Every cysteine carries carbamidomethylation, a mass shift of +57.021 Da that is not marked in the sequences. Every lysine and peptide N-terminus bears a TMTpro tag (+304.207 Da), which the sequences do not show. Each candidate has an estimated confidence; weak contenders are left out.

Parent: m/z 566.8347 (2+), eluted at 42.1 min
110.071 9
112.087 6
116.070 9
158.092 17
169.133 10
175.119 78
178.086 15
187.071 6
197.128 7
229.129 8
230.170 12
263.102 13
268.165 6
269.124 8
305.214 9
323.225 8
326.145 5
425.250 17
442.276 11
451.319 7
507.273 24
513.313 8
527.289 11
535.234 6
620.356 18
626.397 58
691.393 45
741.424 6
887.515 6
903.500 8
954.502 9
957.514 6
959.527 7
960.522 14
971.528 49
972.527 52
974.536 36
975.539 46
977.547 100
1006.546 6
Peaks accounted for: y1 +R 175.119, y4 +PVA 442.276, y5 +A 513.313, y6 +I 626.397, y7 +D 741.424, b2 +SD 507.273, b3 +I 620.356, b4 +A 691.393, b6 +PV 887.515, y1-NH3 158.092, y2-NH3 229.129, y4-NH3 425.250, int(APV) 268.165, immonium R-NH3 112.087, cleaved tag 305.214
Assignment: SDIAPVAR
Certainty: confident
Formula: C43[13C]7H86N12[15N]2O15 | Backbone bonds with an ion: 6 of 7

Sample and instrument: The sample analysed here came from Homo sapiens. Proteins were subjected to digestion with trypsin. Instrument used: Orbitrap Exploris 480. Fragmentation used: HCD.